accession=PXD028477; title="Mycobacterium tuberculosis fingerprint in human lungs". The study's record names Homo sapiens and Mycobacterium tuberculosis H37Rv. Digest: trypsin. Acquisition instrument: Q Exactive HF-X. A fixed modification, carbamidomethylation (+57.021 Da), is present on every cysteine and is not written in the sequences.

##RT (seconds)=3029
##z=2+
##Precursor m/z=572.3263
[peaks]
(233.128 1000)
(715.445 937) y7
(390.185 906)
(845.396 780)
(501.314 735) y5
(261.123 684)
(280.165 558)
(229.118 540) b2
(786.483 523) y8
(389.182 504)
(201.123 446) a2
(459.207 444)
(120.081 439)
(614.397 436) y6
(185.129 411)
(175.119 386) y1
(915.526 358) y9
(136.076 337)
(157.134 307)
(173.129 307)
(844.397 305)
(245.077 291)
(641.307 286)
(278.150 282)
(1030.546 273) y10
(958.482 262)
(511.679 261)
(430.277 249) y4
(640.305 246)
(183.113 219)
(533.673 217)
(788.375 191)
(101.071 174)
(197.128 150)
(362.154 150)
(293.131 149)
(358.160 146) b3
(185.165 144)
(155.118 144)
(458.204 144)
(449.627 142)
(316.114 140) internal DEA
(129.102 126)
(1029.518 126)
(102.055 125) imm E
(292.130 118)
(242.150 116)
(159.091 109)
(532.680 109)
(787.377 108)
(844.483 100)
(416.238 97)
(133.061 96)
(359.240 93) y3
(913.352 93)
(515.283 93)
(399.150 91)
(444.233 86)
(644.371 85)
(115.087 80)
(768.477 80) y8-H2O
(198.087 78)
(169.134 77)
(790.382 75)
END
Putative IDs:
1) LDEATLAAALR - 0.90
Modified residues: none
Matched intensity: 31%
Cleavages seen: 9 of 10
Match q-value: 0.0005
Taxon: Mycobacterium tuberculosis